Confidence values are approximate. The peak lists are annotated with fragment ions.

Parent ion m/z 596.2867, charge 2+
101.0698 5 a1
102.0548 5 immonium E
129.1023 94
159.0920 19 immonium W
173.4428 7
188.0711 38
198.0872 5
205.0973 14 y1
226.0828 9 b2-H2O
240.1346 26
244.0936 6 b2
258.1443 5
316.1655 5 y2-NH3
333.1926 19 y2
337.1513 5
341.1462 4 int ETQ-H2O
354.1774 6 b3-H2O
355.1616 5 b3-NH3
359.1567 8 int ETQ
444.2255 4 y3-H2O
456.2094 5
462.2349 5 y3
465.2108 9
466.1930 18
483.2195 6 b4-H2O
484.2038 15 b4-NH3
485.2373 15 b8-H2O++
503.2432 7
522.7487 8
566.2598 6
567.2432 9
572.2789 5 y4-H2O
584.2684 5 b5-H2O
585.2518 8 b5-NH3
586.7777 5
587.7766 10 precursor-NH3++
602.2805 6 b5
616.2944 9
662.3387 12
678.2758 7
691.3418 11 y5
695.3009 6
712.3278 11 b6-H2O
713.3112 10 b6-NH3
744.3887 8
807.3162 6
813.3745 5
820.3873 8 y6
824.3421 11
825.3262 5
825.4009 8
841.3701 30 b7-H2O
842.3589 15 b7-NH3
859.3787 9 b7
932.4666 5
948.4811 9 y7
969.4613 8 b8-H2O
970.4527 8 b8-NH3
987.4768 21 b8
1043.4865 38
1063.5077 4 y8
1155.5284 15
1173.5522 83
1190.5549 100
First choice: QDKETQEKW
Match probability: 99%
Next best: -
Mods: none
Molecular formula: C51H78N14O19
Monoisotopic mass: 1190.5568 Da
Explained intensity: 37%
Bond coverage: 8 of 8
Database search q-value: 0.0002
Protein: Cadherin-2 (CDH2, P19022)
Residues: 107-115
Species: Homo sapiens
Observed mass: 1190.559 Da
Order not fixed by the main ion series: none

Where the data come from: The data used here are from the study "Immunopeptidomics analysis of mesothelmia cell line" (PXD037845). The sample derives from Homo sapiens. The peptides were measured without protease digestion. These spectra were measured on Orbitrap Fusion.